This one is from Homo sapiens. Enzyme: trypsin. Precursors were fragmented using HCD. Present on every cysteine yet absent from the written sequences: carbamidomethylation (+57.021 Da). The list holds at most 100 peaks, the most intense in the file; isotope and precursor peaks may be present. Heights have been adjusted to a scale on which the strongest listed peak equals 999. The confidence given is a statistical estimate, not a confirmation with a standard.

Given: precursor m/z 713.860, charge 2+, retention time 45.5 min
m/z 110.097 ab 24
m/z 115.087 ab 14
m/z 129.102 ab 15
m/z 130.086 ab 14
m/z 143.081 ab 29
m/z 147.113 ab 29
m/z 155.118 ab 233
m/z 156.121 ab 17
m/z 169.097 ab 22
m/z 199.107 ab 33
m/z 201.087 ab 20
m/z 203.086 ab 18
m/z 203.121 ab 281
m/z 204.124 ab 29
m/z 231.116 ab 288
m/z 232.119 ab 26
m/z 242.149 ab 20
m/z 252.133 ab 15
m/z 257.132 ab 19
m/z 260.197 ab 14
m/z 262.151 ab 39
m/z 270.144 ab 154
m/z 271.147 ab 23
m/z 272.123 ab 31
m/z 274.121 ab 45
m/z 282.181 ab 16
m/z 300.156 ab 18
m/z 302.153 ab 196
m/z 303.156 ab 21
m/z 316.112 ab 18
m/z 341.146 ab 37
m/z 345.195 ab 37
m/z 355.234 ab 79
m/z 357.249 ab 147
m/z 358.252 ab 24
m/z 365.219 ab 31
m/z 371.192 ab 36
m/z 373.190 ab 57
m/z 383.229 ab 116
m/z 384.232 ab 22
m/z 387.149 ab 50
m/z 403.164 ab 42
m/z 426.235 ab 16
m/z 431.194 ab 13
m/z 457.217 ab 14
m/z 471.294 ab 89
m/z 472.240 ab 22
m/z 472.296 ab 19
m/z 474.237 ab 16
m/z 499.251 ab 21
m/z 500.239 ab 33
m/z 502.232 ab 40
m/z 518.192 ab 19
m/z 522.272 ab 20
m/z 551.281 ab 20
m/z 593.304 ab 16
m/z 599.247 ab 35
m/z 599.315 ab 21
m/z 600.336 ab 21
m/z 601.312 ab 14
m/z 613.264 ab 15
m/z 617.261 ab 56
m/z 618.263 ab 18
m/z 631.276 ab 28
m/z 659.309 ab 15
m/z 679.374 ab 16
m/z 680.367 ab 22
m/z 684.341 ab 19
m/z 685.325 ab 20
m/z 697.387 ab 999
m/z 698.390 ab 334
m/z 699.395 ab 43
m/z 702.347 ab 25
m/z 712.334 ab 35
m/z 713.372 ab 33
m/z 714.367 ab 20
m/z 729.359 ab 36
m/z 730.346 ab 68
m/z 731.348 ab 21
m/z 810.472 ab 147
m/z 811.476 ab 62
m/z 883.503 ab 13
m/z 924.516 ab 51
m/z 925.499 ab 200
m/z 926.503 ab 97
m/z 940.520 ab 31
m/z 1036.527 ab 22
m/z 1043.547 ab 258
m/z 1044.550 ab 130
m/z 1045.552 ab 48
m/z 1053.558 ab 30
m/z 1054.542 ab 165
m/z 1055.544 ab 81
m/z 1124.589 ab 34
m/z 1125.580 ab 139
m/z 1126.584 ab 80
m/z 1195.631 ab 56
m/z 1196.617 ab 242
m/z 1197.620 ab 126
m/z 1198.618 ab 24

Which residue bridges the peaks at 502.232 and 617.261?
The difference is 115.029, which corresponds to asparagine (N) with deamidation, residue mass 115.027.

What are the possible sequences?
VMAAEN[Deamidated]IPENPLK
Probability: 90%

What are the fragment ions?
int. AA-CO	115.087
y1-H2O	129.102
y1-NH3	130.086
int. AA	143.081
y1	147.113
int. AE	201.087
int. MA	203.086
a2	203.121
a2+i	204.124
b2	231.116
b2+i	232.119
y2	260.197
int. AAE	272.123
int. MAA	274.121
b3	302.153
b3+i	303.156
int. AEN[Deamidated]	316.112
int. PEN	341.146
a4	345.195
y3	357.249
y3+i	358.252
b4	373.190
int. AAEN[Deamidated]	387.149
int. MAAE	403.164
y4	471.294
y4+i	472.296
a5	474.237
b5	502.232
int. PENPL	551.281
b6-H2O	599.247
y5	600.336
b6	617.261
b6+i	618.263
y6-H2O	679.374
y6-NH3	680.367
y6	697.387
y6+i	698.390
y6+2i	699.395
a7	702.347
b7	730.346
b7+i	731.348
y7	810.472
y7+i	811.476
y8	925.499
y8+i	926.503
y9-H2O	1036.527
y9	1054.542
y9+i	1055.544
y10	1125.580
y10+i	1126.584
y11	1196.617
y11+i	1197.620
y11+2i	1198.618

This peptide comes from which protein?
Signal transducer and activator of transcription 1-alpha/beta (STAT1, P42224), residues 653 to 665.